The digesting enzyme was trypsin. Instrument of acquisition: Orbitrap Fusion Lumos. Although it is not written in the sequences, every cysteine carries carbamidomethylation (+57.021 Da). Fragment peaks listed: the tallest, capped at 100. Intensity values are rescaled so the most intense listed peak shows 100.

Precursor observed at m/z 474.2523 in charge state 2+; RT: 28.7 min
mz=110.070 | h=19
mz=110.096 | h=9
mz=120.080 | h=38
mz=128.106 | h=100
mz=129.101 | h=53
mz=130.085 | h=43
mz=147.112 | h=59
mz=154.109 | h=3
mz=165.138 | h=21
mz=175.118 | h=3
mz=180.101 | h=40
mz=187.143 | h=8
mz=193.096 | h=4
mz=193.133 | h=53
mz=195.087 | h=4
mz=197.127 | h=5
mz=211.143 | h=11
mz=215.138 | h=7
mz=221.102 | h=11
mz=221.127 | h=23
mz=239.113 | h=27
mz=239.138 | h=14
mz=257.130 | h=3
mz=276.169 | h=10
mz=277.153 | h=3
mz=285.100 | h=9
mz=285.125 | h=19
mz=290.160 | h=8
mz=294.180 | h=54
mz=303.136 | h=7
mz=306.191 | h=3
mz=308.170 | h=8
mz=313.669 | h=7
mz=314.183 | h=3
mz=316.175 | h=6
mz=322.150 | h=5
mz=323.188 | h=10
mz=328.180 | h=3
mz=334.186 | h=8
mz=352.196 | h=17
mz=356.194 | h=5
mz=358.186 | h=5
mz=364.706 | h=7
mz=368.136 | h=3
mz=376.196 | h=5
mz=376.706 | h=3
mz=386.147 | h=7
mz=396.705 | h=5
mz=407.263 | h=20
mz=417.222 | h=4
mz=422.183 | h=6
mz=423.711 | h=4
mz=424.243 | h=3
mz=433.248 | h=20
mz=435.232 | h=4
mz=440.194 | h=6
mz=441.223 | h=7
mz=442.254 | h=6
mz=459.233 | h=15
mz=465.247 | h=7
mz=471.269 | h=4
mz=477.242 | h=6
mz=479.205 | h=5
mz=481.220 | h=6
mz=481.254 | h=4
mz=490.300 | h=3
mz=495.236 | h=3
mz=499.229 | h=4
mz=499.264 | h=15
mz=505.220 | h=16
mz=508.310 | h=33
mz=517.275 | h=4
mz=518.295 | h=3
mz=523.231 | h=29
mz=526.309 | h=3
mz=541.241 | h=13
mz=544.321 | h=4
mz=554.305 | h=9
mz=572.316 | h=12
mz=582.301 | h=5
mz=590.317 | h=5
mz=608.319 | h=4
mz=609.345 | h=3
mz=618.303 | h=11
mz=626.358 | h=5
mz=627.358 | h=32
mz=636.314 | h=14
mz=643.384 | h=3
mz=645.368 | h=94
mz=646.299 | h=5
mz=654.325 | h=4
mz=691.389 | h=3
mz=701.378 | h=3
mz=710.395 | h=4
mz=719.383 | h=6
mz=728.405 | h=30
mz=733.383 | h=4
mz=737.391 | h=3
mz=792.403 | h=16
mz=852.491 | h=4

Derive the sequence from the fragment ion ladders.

Converting the precursor at m/z 474.2523 (2+) to neutral mass gives 946.490 Da.

With water plus a proton (19.018) as the starting point, the y ladder from the C-terminus reads:
y1 147.112: +128.094 = K
y2 294.180: +147.068 = F
y3 407.263: +113.083 = L/I
y4 508.310: +101.047 = T
y5 645.368: +137.058 = H
y6 792.403: +147.035 = M(+15.99)
Interval from the last y ion to the full peptide (MH+): 155.09 = L/I with the terminal +42.01

b ions read from the N-terminal end; the starting point is a proton (1.007):
b ion 303.136: +302.129 = a gap, left open
b ion 440.194: +137.058 = H
b ion 541.241: +101.047 = T
b ion 654.325: +113.084 = L/I
From the last b ion to the whole peptide (MH+, less water): 275.16 = a gap that could be F + K

The assignment is (ac)-LM(ox)HTIFK, and calculation gives its mass as 946.495 Da. These steps cannot tell L from I.

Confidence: 90%
Ion assignments:
imm H	110.070
imm F	120.080
a1	128.106
y1-H2O	129.101
y1-NH3	130.085
y1	147.112
TI-CO internal	187.143
TI-H2O internal	197.127
TI internal	215.138
HT-H2O internal	221.102
HT internal	239.113
b2-CH4SO	239.138
y2-H2O	276.169
y2-NH3	277.153
M(ox)H internal	285.100
b2-H2O	285.125
y2	294.180
b2	303.136
y5-H2O²⁺	314.183
y5²⁺	323.188
HTI-H2O internal	334.186
HTI internal	352.196
y6-CH4SO²⁺	364.706
M(ox)HT-H2O internal	368.136
b3-CH4SO	376.196
M(ox)HT internal	386.147
y6²⁺	396.705
y3	407.263
b3-H2O	422.183
b3	440.194
p-CH4SO²⁺	442.254
p-H2O²⁺	465.247
b4-CH4SO	477.242
y4-H2O	490.300
M(ox)HTI internal	499.229
HTIF internal	499.264
y4	508.310
b4-H2O	523.231
b4	541.241
y5-H2O	627.358
b5-H2O	636.314
y5	645.368
b5	654.325
y6-CH4SO	728.405
b6-CH4SO	737.391
y6	792.403